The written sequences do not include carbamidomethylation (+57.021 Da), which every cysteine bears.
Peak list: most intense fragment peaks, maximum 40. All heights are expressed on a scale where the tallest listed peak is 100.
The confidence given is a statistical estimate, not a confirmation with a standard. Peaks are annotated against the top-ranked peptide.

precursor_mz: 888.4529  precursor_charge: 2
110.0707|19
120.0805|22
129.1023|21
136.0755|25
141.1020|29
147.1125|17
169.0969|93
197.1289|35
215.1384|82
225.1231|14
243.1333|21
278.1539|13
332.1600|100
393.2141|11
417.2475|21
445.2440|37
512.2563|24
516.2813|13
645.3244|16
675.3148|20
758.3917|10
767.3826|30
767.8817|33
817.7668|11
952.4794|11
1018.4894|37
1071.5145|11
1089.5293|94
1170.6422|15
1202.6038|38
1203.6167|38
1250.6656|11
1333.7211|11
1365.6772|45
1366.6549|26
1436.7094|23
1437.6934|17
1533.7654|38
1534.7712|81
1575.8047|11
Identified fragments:
- y1 +K, 147.1125
- y2 +M, 278.1539
- y4 +YA, 512.2563
- y5 +Y, 675.3148
- y8 +ETL, 1018.4894
- y9 +A, 1089.5293
- y10 +L, 1202.6038
- y11 +Y, 1365.6772
- y12 +A, 1436.7094
- y13 +P, 1533.7654
- y13(2+), 767.3826
- b2 +(ac)-SI, 243.1333
- y1-H2O, 129.1023
- y3-NH3, 332.1600
- y9-H2O, 1071.5145
- b2-H2O, 225.1231
- b4-H2O, 393.2141
- a2, 215.1384
- PA-CO internal, 141.1020
- PA internal, 169.0969
- IPAY internal, 445.2440
- PAYLA internal, 516.2813
- PAYLAE internal, 645.3244
- imm Y, 136.0755
- y13(2+)+i, 767.8817
- y10+i, 1203.6167
Match: (ac)-SIPAYLAETLYYAMK [99%]
Mods: acetylation on the N-terminus
Calculated monoisotopic mass: 1774.8852 Da
Mass error: +3.4 ppm
Share of listed intensity explained: 75%
Bond coverage: 10 of 14
From protein: Annexin A5 (ANXA5, P08758)

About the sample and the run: organism=Homo sapiens. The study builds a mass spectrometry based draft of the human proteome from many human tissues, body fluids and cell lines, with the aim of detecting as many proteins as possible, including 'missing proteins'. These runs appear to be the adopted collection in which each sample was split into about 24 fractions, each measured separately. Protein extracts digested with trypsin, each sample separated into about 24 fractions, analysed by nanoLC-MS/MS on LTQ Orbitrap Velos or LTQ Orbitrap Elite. Digestion enzyme: trypsin. The experiment used HCD for fragmentation.